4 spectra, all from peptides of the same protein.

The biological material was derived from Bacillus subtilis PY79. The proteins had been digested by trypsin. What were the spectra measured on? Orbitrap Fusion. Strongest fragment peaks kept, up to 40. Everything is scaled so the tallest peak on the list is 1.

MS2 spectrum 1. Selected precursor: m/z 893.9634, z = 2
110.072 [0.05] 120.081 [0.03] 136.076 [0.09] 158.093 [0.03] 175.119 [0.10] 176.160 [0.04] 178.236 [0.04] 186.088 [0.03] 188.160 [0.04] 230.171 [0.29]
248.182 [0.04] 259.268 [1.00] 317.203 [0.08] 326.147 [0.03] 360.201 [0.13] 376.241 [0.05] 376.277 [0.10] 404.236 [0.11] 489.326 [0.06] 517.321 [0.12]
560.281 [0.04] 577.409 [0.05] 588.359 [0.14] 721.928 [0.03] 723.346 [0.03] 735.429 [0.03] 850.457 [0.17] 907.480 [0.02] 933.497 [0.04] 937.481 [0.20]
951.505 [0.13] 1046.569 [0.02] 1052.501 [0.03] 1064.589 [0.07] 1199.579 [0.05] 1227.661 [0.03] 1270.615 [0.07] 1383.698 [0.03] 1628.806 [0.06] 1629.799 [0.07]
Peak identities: y1 +R 175.12; y3 +GQ 360.20; y5 +AE 560.28; y6 +Y 723.35; y8 +TI 937.48; y9 +D 1052.50; y10 +F 1199.58; y11 +A 1270.62; y12 +L 1383.70; b1 +[+229.1629]-S 317.20; b2 +S 404.24; b3 +L 517.32; b4 +A 588.36; b5 +F 735.43; b6 +D 850.46; b7 +T 951.51; b8 +I 1064.59; b9 +Y 1227.66; y1-NH3 158.09; b7-H2O 933.50; b8-H2O 1046.57; a2 376.24; a3 489.33; GQ internal 186.09; imm(F) 120.08; imm(Y) 136.08; cleaved tag 230.17
Leading candidate: [+229.1629]-SSLAFDTIYAEGQR, 99%

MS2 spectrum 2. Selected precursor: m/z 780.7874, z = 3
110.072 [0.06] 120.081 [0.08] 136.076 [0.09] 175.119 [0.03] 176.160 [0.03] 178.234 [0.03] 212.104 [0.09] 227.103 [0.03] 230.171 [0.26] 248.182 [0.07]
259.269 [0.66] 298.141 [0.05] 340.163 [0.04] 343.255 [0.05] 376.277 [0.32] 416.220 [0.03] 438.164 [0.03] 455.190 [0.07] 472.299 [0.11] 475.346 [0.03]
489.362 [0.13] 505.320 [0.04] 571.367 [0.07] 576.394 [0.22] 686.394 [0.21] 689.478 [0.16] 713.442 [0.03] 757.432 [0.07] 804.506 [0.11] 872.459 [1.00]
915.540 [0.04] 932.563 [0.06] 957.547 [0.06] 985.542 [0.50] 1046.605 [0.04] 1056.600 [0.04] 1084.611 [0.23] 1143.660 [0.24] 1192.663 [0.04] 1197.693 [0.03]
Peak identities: y1 +K[+229.1629] 376.28; y2 +L 489.36; y3 +S 576.39; y4 +L 689.48; y5 +D 804.51; y6 +Q 932.56; y7 +N 1046.61; y8 +P 1143.66; b1 +[+229.1629]-L 343.26; b2 +E 472.30; b3 +V 571.37; b4 +D 686.39; b5 +A 757.43; b6 +D 872.46; b7 +L 985.54; b8 +V 1084.61; b9 +I 1197.69; y6-NH3 915.54; a7 957.55; PN internal 212.10; PNQ internal 340.16; PNQD internal 455.19; cleaved tag 230.17
Leading candidate: [+229.1629]-LEVDADLVIPNQDLSLK[+229.1629], 99%

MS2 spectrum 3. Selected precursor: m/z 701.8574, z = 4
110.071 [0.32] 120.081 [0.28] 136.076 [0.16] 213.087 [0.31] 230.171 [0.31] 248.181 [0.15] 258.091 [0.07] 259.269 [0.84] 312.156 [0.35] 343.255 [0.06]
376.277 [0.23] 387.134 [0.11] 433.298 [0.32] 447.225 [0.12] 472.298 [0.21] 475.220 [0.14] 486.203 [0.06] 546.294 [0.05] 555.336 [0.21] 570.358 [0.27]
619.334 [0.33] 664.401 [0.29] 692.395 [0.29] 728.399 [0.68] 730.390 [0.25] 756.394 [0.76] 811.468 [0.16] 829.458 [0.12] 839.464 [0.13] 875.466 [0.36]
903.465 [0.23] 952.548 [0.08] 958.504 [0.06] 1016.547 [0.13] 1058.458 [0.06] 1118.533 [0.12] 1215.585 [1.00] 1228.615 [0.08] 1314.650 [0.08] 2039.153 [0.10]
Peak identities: y1 +K[+229.1629] 376.28; y2 +G 433.30; y3 +H 570.36; y4 +C[+57.0215] 730.39; y5 +V 829.46; y6 +E 958.50; y7 +C[+57.0215] 1118.53; y8 +P 1215.59; y9 +V 1314.65; b1 +[+229.1629]-I 343.26; b2 +E 472.30; b3 +M[+15.9949] 619.33; b4 +H 756.39; b5 +F 903.47; b6 +L 1016.55; b3-CH4SO 555.34; b4-CH4SO 692.40; b5-CH4SO 839.46; b6-CH4SO 952.55; a4 728.40; a5 875.47; PD internal 213.09; PC[+57.0215] internal 258.09; PDV internal 312.16; PC[+57.0215]E internal 387.13; PDVY internal 475.22; VPC[+57.0215]E internal 486.20; imm(H) 110.07; imm(F) 120.08; imm(Y) 136.08; cleaved tag 230.17
Leading candidate: [+229.1629]-IEM[+15.9949]HFLPDVYVPC[+57.0215]EVC[+57.0215]HGK[+229.1629], 99%

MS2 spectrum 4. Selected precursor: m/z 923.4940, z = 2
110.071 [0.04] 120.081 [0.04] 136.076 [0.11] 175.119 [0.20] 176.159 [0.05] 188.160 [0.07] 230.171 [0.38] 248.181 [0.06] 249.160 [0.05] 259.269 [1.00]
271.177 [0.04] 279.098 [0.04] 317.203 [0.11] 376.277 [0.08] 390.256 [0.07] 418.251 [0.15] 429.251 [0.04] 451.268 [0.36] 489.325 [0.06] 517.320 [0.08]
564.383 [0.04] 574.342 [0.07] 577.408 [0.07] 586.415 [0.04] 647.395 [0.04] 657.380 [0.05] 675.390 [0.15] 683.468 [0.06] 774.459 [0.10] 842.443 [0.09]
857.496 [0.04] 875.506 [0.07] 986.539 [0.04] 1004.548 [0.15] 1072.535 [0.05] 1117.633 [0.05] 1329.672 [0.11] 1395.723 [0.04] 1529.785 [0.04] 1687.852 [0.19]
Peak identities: y1 +R 175.12; y3 +YL 451.27; y6 +IYD 842.44; y8 +TE 1072.54; y11 +GTV 1329.67; y13 +TV 1529.79; b1 +[+229.1629]-S 317.20; b2 +T 418.25; b3 +V 517.32; b4 +G 574.34; b5 +T 675.39; b6 +V 774.46; b7 +T 875.51; b8 +E 1004.55; b9 +I 1117.63; b11 +YD 1395.72; y2-NH3 271.18; b5-H2O 657.38; b7-H2O 857.50; b8-H2O 986.54; a2 390.26; a3 489.33; a5 647.40; YD internal 279.10; imm(Y) 136.08; cleaved tag 230.17
Leading candidate: [+229.1629]-STVGTVTEIYDYLR, 99%

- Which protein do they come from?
  UvrABC system protein A (uvrA, O34863).

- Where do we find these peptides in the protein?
  SSLAFDTIYAEGQR (40-53), STVGTVTEIYDYLR (98-111), LEVDADLVIPNQDLSLK (286-302), IEMHFLPDVYVPCEVCHGK (749-767).

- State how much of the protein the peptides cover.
  7% coverage, from 64 of 957 residues.